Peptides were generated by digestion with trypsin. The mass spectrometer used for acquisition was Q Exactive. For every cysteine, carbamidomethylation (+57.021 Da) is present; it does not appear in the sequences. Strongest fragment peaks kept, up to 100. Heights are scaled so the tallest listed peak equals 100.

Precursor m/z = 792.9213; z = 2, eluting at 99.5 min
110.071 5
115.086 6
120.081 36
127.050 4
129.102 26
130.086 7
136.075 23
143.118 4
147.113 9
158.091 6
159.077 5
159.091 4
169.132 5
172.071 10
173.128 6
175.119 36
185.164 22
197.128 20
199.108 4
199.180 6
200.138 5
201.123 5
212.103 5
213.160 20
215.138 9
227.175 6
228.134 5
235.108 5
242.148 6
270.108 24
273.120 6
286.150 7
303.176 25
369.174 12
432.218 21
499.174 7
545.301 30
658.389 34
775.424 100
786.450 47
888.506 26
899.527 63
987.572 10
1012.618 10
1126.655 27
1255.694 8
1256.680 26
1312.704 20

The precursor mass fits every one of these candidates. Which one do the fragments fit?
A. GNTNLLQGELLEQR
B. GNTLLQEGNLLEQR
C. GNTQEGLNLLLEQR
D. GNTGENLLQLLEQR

D, peptide GNTGENLLQLLEQR. The counts of b and y ions that match are 8 for A, 8 for B, 8 for C and 13 for D.

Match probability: 99%
Fragment assignments: 158.091: y1-NH3 | 159.077: internal-TG | 172.071: b2 | 175.119: y1 | 199.180: internal-LL-CO | 200.138: internal-NL-CO | 227.175: internal-LL | 228.134: internal-NL | 242.148: internal-LQ | 273.120: b3 | 286.150: y2-NH3 | 303.176: y2 | 432.218: y3 | 545.301: y4 | 658.389: y5 | 786.450: y6 | 899.527: y7 | 1012.618: y8 | 1126.655: y9 | 1255.694: y10 | 1312.704: y11